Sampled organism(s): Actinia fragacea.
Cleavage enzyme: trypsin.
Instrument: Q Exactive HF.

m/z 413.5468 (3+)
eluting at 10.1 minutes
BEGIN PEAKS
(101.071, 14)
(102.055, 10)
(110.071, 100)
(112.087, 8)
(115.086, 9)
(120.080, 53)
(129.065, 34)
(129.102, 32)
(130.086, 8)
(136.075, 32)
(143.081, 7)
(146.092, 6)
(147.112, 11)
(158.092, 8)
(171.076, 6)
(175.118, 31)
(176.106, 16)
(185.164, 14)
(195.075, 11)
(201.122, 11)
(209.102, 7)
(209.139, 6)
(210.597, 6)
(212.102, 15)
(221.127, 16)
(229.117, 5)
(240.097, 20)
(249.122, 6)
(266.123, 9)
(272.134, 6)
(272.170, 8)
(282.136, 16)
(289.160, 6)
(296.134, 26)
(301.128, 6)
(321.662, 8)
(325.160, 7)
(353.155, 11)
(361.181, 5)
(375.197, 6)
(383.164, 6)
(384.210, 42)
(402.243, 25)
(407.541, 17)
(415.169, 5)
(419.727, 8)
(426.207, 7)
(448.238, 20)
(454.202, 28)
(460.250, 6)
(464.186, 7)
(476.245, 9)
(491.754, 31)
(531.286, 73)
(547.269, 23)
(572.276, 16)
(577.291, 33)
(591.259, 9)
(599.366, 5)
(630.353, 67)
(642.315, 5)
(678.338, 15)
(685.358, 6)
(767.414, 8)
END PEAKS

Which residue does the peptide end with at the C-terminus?
Arginine [R].

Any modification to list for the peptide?
No modification to report.

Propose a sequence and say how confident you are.
QQSGAHVELNR
How sure: 0.99

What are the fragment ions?
y1 = 175.12, y2 = 289.16, y3 = 402.24, y4 = 531.29, y5 = 630.35, y6 = 767.41, y6 2+ = 384.21, y7 2+ = 419.73, y8 2+ = 448.24, y9 2+ = 491.75, y1-NH3 = 158.09, y2-NH3 = 272.13, y10-NH3 2+ = 547.27, b2-NH3 = 240.10, b4-H2O = 383.16, b5-H2O = 454.20, b6-H2O = 591.26, b6-H2O 2+ = 296.13, a1 = 101.07, p-H2O 3+ = 407.54, internal GA = 129.07, internal VE-CO = 201.12, internal AH = 209.10, internal VE = 229.12, internal GAH = 266.12, internal SGAH = 353.16, Imm-E = 102.06, Imm-H = 110.07, Imm-R-NH3 = 112.09

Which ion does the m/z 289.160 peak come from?
m/z 289.160 is assigned as y2, that is, the last 2 residues (NR), charge 1+.

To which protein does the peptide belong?
Far upstream element-binding protein 3-like isoform X1 (LOC116290080, A0A6P8H924, Actinia tenebrosa), residues 420 to 430.

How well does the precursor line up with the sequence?
The error is +1.8 ppm, given a calculated m/z of 413.5461.

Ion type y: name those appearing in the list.
y1, y2, y3, y4, y5, y6, y7, y8 and y9.